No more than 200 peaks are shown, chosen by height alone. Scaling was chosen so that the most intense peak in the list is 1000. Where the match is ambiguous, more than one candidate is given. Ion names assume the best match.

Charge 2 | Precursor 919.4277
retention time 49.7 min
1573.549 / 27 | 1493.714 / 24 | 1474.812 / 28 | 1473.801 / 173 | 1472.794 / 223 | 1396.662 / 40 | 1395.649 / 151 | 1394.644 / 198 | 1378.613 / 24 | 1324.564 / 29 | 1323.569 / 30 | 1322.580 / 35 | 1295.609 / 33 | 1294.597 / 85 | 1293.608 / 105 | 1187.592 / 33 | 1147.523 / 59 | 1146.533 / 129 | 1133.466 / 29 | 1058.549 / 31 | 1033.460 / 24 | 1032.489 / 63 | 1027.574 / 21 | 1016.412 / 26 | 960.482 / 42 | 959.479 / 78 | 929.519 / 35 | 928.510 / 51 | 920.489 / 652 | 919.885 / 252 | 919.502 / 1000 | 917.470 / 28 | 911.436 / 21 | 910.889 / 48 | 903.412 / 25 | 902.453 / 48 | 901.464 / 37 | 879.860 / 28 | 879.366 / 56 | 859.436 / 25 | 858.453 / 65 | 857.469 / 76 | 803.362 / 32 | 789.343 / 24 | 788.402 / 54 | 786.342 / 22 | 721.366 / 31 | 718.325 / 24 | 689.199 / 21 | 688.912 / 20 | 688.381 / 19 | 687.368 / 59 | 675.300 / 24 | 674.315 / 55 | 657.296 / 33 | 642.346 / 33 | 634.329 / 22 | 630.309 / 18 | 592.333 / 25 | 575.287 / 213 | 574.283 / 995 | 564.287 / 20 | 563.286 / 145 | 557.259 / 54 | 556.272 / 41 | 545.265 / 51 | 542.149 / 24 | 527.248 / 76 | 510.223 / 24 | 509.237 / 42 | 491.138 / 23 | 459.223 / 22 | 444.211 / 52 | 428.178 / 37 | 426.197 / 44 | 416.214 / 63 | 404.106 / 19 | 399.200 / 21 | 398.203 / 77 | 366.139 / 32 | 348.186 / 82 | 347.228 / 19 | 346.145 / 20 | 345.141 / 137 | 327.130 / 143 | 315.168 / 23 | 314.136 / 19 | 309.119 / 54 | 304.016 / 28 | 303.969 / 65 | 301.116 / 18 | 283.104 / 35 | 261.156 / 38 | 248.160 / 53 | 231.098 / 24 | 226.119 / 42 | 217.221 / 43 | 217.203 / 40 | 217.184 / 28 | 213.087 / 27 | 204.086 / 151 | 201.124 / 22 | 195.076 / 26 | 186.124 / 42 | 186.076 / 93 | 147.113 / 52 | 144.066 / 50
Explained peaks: 147.11: y1 | 261.16: y2 | 348.19: y3 | 574.28: y5 | 687.37: y6 | 788.40: y7 | 917.47: y8 | 459.22: y8++ | 1032.49: y9 | 1146.53: y10 | 1293.61: y11 | 1394.64: y12 | 1493.71: y13 | 231.10: b2 | 345.14: b3 | 444.21: b4 | 545.27: b5 | 556.27: y5-H2O | 557.26: y5-NH3 | 213.09: b2-H2O | 327.13: b3-H2O | 426.20: b4-H2O | 527.25: b5-H2O | 674.32: b6-H2O | 675.30: b6-NH3 | 789.34: b7-NH3 | 1133.47: b10-H2O | 416.21: a4 | 201.12: internal-VT | 314.14: internal-PES | 315.17: internal-TNV | 428.18: internal-PESN | 346.15: b3 M+1 | 575.29: y5 M+1 | 1395.65: y12 M+1 | 1396.66: y12 M+2
Suggested sequence: ETNVTFNDETIPESNK
Chance of being right: 0.99
Alternatives: none found
Elemental formula: C77H120N20O32
Theoretical neutral mass: 1836.8378 Da
Mass error: +1.7 ppm
Backbone bonds with an ion: 13 of 15
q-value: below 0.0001
Source protein: Nibrin (NBN, F6PSE2)
Residues: 653-668
Taxon: Bos taurus

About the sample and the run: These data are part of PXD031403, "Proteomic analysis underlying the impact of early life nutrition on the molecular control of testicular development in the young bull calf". Sample from Bos taurus. The sample: material: testes parenchyma. Enzyme used for proteolysis: trypsin. Spectra were recorded on Q Exactive using HCD fragmentation.